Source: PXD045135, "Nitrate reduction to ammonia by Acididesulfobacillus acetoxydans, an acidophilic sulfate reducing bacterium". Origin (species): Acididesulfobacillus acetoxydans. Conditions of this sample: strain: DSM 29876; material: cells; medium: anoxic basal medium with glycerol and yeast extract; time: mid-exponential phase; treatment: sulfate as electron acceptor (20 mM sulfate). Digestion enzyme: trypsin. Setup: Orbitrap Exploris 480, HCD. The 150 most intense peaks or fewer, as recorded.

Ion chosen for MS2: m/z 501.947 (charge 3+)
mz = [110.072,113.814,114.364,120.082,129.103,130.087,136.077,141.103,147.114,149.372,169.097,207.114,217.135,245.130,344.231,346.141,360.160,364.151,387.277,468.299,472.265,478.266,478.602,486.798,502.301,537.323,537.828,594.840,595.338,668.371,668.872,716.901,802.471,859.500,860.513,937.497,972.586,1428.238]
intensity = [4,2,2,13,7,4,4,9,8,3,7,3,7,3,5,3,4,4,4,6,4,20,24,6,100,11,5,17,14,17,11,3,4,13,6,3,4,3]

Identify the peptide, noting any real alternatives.
APFDTLGDTLRGLK
Confidence: confident, 99%
Competing matches: none close

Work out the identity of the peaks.
478.602: y13³⁺ iso1
478.266: y13³⁺
668.371: y12²⁺
594.840: y11²⁺
595.338: y11²⁺ iso1
859.500: y8
120.082: imm(F)
668.872: y12²⁺ iso1
537.323: y10²⁺
141.103: a2
147.114: y1
217.135: PF-CO internal
129.103: y1-H2O
169.097: b2
486.798: y9²⁺
537.828: y10²⁺ iso1
344.231: y6²⁺
802.471: y7
972.586: y9
364.151: FDT internal
360.160: PFD internal
130.087: y1-NH3
716.901: y13²⁺
245.130: PF internal
346.141: FDT-H2O internal